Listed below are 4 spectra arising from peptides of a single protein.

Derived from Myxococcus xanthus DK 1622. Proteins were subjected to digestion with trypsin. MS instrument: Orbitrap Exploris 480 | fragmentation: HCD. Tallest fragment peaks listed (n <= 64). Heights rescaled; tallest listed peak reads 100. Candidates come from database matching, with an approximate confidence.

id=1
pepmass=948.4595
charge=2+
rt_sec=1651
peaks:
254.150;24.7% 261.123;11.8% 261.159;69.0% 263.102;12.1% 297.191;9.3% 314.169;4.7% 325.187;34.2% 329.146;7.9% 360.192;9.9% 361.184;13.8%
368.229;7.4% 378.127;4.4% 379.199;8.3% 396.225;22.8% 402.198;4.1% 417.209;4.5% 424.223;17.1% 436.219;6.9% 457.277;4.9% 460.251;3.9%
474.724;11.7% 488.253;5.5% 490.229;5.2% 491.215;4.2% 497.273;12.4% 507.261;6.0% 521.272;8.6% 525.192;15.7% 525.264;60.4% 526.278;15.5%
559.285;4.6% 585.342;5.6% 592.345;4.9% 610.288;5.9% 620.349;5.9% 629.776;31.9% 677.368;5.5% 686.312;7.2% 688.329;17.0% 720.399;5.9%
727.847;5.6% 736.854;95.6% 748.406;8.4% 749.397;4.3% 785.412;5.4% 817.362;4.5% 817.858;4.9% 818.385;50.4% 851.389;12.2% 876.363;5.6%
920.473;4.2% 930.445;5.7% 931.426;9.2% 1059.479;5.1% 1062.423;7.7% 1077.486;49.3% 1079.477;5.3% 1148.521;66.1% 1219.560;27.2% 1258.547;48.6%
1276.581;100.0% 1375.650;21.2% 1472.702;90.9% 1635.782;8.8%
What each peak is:
361.184 → y3+
490.229 → y4+
851.389 → y7+
474.724 → y8++
1077.486 → y9+
1148.521 → y10+
1219.560 → y11+
610.288 → y11++
1276.581 → y12+
1375.650 → y13+
688.329 → y13++
1472.702 → y14+
736.854 → y14++
818.385 → y15++
261.159 → b2+
424.223 → b3+
521.272 → b4+
620.349 → b5+
677.368 → b6+
748.406 → b7+
1059.479 → y9-H2O+
727.847 → y14-H2O++
396.225 → a3+
254.150 → int. PVG
261.123 → int. YP
325.187 → int. PVGA
329.146 → int. GAAE
360.192 → int. YPV
491.215 → int. PTYE
525.264 → int. PVGAAE
Candidate sequences:
#1 FLYPVGAAEPPTYEGER (99%)

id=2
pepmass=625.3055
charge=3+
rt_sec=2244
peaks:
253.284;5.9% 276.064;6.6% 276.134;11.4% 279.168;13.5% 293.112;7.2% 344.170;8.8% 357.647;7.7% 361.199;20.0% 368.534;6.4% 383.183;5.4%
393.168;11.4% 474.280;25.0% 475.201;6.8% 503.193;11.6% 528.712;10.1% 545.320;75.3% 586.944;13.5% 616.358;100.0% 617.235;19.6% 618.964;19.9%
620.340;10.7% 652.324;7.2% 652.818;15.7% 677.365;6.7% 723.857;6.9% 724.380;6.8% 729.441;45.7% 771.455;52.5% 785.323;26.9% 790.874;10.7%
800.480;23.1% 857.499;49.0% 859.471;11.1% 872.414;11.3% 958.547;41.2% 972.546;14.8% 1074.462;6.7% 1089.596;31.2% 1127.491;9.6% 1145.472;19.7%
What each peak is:
361.199 → y2+
474.280 → y3+
545.320 → y4+
616.358 → y5+
729.441 → y6+
800.480 → y7+
857.499 → y8+
958.547 → y9+
1089.596 → y10+
503.193 → b5+
617.235 → b6+
785.323 → b8+
1145.472 → b12+
344.170 → y2-NH3+
620.340 → y12-H2O++
677.365 → y13-H2O++
276.064 → int. DC[Carbamidomethyl]
Candidate sequences:
#1 GADC[Carbamidomethyl]VNPAMTGALAALWR (99%)

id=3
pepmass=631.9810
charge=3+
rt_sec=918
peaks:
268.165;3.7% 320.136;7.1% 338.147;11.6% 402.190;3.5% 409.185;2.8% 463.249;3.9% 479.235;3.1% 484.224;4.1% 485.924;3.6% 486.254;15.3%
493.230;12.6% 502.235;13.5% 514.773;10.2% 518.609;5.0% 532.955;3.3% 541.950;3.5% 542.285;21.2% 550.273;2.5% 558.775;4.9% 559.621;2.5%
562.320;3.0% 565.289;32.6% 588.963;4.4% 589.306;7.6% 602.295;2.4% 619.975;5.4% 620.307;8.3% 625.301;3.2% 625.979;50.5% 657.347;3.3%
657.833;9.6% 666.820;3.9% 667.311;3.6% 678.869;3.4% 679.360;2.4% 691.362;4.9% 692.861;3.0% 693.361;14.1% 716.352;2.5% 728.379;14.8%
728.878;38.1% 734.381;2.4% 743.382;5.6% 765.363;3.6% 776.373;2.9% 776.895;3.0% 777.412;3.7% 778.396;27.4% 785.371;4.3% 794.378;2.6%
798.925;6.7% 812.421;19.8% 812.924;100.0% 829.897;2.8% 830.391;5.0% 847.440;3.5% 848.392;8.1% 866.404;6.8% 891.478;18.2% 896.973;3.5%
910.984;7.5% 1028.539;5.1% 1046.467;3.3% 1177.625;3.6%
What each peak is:
463.249 → y5+
562.320 → y6+
691.362 → y7+
778.396 → y8+
891.478 → y9+
1028.539 → y10+
514.773 → y10++
565.289 → y11++
678.869 → y13++
743.382 → y14++
847.440 → y16++
338.147 → b3+
409.185 → b4+
765.363 → b7+
866.404 → b8+
502.235 → b9++
558.775 → b10++
602.295 → b11++
666.820 → b12++
716.352 → b13++
734.381 → y14-H2O++
320.136 → b3-H2O+
848.392 → b8-H2O+
493.230 → b9-H2O++
794.378 → b15-H2O++
829.897 → b16-H2O++
830.391 → b16-NH3++
625.979 → prec-H2O+++
Candidate sequences:
#1 EAHAENLTHLSEVSSAAK (99%)

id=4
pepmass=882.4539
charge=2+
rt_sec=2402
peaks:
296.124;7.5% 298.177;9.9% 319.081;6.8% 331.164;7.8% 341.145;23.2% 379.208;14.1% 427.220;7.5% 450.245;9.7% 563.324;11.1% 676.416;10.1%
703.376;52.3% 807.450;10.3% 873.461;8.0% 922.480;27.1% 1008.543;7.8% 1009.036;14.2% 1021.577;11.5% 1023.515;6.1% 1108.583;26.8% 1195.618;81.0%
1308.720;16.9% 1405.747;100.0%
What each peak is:
379.208 → y3+
450.245 → y4+
563.324 → y5+
676.416 → y6+
807.450 → y7+
922.480 → y8+
1108.583 → y10+
1195.618 → y11+
1405.747 → y13+
703.376 → y13++
341.145 → b4-H2O+
873.461 → prec-H2O++
298.177 → int. PIS
427.220 → int. SEPI
Candidate sequences:
#1 AASEPISSVDMLLAGFR (99%)

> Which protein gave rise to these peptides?
Glutamate--cysteine ligase (MXAN_5806, Q1D080).

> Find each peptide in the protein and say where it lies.
AASEPISSVDMLLAGFR (8-24), FLYPVGAAEPPTYEGER (42-58), EAHAENLTHLSEVSSAAK (113-130), GADCVNPAMTGALAALWR (321-338).

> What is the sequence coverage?
Residue count: 70 covered of 445 total (16%).